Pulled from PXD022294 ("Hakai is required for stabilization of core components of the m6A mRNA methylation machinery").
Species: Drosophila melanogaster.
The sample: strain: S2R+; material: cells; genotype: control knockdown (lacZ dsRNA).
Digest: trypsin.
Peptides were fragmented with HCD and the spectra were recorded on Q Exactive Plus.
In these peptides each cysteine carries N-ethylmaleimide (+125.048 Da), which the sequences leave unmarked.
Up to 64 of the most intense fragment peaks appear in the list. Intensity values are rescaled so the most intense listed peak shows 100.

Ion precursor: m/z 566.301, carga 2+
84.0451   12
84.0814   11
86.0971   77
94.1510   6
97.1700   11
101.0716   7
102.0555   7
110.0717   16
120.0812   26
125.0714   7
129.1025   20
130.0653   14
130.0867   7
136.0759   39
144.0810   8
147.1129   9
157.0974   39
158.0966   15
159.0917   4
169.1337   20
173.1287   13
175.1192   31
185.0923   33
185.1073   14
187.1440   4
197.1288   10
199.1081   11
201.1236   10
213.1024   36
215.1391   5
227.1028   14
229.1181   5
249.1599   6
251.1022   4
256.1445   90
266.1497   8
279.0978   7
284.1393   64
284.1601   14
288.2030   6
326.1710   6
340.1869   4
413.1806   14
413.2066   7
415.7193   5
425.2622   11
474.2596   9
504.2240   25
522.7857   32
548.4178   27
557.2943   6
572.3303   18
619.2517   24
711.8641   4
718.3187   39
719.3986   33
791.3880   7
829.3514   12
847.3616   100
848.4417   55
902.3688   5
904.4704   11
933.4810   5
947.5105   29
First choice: SPVEFFHLR - 99%
Mods: none
Chemical formula: C54H78N14O13
Share of listed intensity explained: 39%
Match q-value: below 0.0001
From protein: Protein flightless-1 (fliI, Q24020)
Measured neutral mass: 1130.587 Da
Order not shown by the fragments: none
Ion assignments: 84.0451: immonium E-H2O, 86.0971: immonium L/I, 102.0555: immonium E, 110.0717: immonium H, 120.0812: immonium F, 157.0974: a2, 175.1192: y1, 185.0923: b2, 266.1497: b3-H2O, 284.1601: b3, 288.2030: y2, 326.1710: internal PVE, 413.2066: b4, 415.7193: y6-H2O++, 425.2622: y3, 474.2596: y7++, 522.7857: y8++, 557.2943: parent-H2O++, 572.3303: y4, 719.3986: y5, 848.4417: y6, 947.5105: y7